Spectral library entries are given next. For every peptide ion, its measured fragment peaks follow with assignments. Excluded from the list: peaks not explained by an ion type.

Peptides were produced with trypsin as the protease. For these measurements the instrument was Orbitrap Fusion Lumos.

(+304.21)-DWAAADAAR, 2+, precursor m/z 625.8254
m/z = 158.092 RelativeIntensity = 0.069 label = y(1)-NH3
m/z = 175.119 RelativeIntensity = 0.323 label = y(1)
m/z = 229.129 RelativeIntensity = 0.063 label = y(2)-NH3
m/z = 246.155 RelativeIntensity = 0.047 label = y(2)
m/z = 258.108 RelativeIntensity = 0.078 label = AAD internal
m/z = 300.166 RelativeIntensity = 0.068 label = y(3)-NH3
m/z = 317.192 RelativeIntensity = 0.993 label = y(3)
m/z = 415.192 RelativeIntensity = 0.050 label = y(4)-NH3
m/z = 420.241 RelativeIntensity = 0.325 label = b(1)
m/z = 432.218 RelativeIntensity = 0.047 label = y(4)
m/z = 503.255 RelativeIntensity = 0.051 label = y(5)
m/z = 574.294 RelativeIntensity = 0.082 label = y(6)
m/z = 606.319 RelativeIntensity = 0.128 label = b(2)
m/z = 645.331 RelativeIntensity = 0.098 label = y(7)
m/z = 677.357 RelativeIntensity = 0.274 label = b(3)
m/z = 748.393 RelativeIntensity = 0.192 label = b(4)
m/z = 814.382 RelativeIntensity = 0.041 label = y(8)-NH3
m/z = 819.430 RelativeIntensity = 0.091 label = b(5)
m/z = 831.409 RelativeIntensity = 1.000 label = y(8)
m/z = 934.456 RelativeIntensity = 0.359 label = b(6)
Probability correct: 99%